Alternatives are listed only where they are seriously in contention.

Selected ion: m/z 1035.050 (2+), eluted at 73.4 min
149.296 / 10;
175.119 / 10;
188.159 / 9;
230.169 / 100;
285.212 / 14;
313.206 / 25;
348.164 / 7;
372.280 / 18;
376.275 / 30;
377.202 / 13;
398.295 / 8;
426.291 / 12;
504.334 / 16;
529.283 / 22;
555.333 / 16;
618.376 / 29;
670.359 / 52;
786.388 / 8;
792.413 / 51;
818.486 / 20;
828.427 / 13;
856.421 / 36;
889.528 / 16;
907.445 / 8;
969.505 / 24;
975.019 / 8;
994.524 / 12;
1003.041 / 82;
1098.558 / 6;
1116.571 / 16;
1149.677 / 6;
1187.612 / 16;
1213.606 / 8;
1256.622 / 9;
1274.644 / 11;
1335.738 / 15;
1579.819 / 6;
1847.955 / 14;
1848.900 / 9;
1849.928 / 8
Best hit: [TMT6plex]-M[Oxidation]IEDGEIFASINQK[TMT6plex] (prob. 99%)
Mods: a TMT 6/10/11-plex tag on the N-terminus, oxidation on M1 and a TMT 6/10/11-plex tag on K14
Molecular formula: C85[13C]8H151N19[15N]2O29S
Theoretical neutral mass: 2068.0916 Da
Share of listed intensity explained: 55%
Observed mass: 2068.085 Da
Order taken from the database: E3-D4, G5-E6, I7-F8, S10-I11
Labelled peaks:
149.296 / 10 = unassigned;
175.119 / 10 = unassigned;
188.159 / 9 = unassigned;
230.169 / 100 = tag ion;
285.212 / 14 = unassigned;
313.206 / 25 = unassigned;
348.164 / 7 = unassigned;
372.280 / 18 = unassigned;
376.275 / 30 = y1;
377.202 / 13 = b1;
398.295 / 8 = unassigned;
426.291 / 12 = b2-64;
504.334 / 16 = y2;
529.283 / 22 = unassigned;
555.333 / 16 = b3-64;
618.376 / 29 = y3;
670.359 / 52 = b4-64;
786.388 / 8 = unassigned;
792.413 / 51 = unassigned;
818.486 / 20 = y5;
828.427 / 13 = unassigned;
856.421 / 36 = b6-64;
889.528 / 16 = y6;
907.445 / 8 = unassigned;
969.505 / 24 = b7-64;
975.019 / 8 = unassigned;
994.524 / 12 = unassigned;
1003.041 / 82 = unassigned;
1098.558 / 6 = unassigned;
1116.571 / 16 = b8-64;
1149.677 / 6 = y8;
1187.612 / 16 = b9-64;
1213.606 / 8 = unassigned;
1256.622 / 9 = unassigned;
1274.644 / 11 = b10-64;
1335.738 / 15 = y10;
1579.819 / 6 = y12;
1847.955 / 14 = unassigned;
1848.900 / 9 = unassigned;
1849.928 / 8 = unassigned

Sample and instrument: Species listed for the study: Homo sapiens and Mus musculus. Recorded for this sample: method: TMT isobaric labelling, high pH reversed-phase fractionation, nanoLC-MS/MS DDA; fraction: fraction 11. Enzyme used for proteolysis: trypsin. Fragmentation mode: HCD.